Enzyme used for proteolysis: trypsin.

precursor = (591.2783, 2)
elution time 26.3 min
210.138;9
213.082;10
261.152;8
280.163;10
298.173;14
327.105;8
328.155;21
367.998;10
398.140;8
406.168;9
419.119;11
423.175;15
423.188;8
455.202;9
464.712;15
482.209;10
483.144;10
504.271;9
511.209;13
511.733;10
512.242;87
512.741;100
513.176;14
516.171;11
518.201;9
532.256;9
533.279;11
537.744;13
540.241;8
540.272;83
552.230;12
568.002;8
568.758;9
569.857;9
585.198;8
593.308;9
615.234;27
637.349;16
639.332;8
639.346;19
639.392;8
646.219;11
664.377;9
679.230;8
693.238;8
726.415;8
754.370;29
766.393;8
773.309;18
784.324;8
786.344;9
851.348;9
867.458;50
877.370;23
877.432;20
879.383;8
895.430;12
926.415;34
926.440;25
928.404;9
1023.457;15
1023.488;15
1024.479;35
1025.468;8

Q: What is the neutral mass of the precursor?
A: It comes to 1180.542 Da, via (m/z − 1.00728) × 2.

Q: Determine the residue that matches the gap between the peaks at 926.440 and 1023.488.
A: The peaks are 97.048 apart, matching proline (P) with residue mass 97.053.

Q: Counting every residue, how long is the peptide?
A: Peptide length = 9 residues.

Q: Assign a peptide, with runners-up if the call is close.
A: [+57.0215]-TPC[+57.0215]EEVYVK [0.85]

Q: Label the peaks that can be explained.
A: 637.35 y5; 766.39 y6; 926.44 y7; 1023.49 y8; 512.24 y8++; 773.31 b6; 455.20 y7-NH3++; 398.14 b3-H2O; 512.74 y8++ iso1

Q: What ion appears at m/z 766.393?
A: It is y6 at m/z 766.393: the last 6 residues (EEVYVK), charge 1+.